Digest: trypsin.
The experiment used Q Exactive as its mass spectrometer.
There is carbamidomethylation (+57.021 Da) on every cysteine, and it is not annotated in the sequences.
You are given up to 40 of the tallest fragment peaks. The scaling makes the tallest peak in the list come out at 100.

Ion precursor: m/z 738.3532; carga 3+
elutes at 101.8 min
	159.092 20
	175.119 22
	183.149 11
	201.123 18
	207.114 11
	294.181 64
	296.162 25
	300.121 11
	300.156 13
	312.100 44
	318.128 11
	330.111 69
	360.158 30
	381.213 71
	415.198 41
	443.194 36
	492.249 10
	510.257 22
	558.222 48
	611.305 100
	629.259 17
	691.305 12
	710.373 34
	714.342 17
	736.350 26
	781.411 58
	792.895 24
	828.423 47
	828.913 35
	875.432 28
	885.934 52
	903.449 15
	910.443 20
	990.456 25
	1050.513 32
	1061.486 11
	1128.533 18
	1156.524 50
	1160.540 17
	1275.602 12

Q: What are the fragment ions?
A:
- 611.31: y5
- 381.21: y3
- 330.11: b3
- 294.18: y2
- 781.41: y7
- 885.93: y15^2
- 1156.52: b10
- 558.22: b5
- 828.42: y14^2
- 312.10: b3-H2O
- 415.20: a4
- 443.19: b4
- 710.37: y6
- 360.16: int(MLD)
- 736.35: y12^2
- 792.90: y13^2
- 510.26: y4
- 910.44: y8
- 201.12: int(VT)
- 1128.53: a10
- 629.26: b6
- 300.16: int(LDA)
- 300.12: int(TES-H2O)
- 318.13: int(TES)
- 492.25: y4-H2O

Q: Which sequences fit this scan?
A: [Gln->pyro-Glu]-QSMLDAIEREFEAVTESFK
Confidence: 99%

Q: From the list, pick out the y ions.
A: y2, y3, y4, y5, y6, y7, y8, y12, y13, y14 and y15.

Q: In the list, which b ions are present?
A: b3, b4, b5, b6 and b10.